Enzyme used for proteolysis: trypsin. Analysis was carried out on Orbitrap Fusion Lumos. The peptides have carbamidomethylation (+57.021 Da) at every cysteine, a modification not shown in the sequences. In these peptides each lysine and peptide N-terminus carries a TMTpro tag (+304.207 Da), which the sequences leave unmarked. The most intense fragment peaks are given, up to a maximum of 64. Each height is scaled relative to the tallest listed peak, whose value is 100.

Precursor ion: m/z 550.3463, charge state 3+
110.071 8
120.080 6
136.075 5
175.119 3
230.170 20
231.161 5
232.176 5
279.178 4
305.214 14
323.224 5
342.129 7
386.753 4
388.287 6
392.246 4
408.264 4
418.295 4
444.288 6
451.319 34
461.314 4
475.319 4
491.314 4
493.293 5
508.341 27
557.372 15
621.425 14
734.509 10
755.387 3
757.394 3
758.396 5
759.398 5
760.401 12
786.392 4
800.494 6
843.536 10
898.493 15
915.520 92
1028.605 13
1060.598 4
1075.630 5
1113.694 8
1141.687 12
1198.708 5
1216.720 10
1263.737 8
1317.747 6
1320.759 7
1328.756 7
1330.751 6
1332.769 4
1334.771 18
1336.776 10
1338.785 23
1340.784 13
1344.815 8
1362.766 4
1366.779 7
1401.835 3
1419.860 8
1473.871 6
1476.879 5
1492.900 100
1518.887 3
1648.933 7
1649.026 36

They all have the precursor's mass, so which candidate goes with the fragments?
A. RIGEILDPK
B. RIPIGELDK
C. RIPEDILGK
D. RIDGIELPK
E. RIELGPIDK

C

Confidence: 99%
Fragment ions:
231.161 → b1²⁺
305.214 → intact tag
342.129 → int. PED
451.319 → y1
461.314 → b1
491.314 → y2-NH3
508.341 → y2
557.372 → b2-NH3
621.425 → y3
734.509 → y4
800.494 → b4
898.493 → b5-NH3
915.520 → b5
1028.605 → b6
1075.630 → y7
1113.694 → a7
1141.687 → b7
1198.708 → b8
1649.026 → p